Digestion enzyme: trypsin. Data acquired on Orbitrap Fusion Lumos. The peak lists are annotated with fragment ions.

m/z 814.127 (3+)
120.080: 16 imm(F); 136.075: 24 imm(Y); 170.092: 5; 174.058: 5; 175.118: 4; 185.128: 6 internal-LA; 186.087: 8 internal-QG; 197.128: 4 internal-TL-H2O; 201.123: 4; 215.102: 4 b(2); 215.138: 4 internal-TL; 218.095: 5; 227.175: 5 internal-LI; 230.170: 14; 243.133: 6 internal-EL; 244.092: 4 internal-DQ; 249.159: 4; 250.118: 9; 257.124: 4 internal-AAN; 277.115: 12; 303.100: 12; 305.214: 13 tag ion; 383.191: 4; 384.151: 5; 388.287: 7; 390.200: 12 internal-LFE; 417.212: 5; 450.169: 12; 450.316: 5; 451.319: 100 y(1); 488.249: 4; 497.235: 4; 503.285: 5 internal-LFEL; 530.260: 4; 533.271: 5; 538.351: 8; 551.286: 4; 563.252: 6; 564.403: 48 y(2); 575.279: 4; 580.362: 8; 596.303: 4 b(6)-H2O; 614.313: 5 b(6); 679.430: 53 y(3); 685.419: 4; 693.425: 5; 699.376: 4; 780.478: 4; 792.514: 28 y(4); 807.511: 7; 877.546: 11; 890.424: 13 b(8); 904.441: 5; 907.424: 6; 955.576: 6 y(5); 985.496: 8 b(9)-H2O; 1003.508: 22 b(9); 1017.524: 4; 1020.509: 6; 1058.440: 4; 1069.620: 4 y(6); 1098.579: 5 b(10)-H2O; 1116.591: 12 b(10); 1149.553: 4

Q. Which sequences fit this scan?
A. VDQGTLFELILAANYLDIK[TMTpro]
Match probability: 0.99
Close rivals: nothing close